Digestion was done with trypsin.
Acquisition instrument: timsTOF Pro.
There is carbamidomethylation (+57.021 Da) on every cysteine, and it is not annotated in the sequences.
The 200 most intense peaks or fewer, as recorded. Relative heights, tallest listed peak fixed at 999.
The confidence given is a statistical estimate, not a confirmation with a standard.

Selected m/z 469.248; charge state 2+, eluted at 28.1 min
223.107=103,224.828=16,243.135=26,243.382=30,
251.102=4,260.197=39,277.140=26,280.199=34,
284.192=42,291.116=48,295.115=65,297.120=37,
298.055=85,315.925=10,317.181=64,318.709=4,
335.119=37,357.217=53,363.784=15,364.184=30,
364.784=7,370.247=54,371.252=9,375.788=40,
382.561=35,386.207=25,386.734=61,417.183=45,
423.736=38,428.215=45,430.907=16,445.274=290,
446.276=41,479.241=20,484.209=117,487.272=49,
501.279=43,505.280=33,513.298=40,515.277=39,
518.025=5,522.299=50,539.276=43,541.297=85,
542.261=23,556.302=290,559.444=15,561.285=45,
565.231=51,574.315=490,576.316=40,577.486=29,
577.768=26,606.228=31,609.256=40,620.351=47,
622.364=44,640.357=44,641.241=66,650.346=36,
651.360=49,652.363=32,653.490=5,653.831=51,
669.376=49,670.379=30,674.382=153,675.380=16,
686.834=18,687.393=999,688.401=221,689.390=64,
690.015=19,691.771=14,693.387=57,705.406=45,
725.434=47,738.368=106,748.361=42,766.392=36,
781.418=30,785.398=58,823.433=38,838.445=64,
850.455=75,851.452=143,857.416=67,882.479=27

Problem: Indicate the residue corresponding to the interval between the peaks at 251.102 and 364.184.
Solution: For a gap of 113.082, the match is leucine or isoleucine (L/I), with residue mass 113.084.

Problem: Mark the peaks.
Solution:
y2 +LK 260.197
y4 +GQ 445.274
y5 +E 574.315
y6 +L 687.393
y7 +Y 850.455
b2 +SY 251.102
b3 +L 364.184
y5-H2O 556.302
y6-H2O 669.376
a2 223.107
y4 isotope 446.276
y6-H2O isotope 670.379
y6 isotope 688.401

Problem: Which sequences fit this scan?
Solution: SYLEGQLK (very strong)

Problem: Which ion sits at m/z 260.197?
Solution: m/z 260.197 is due to y2, that is, the last 2 residues (LK), charge 1+.

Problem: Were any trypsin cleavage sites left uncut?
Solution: No site was missed.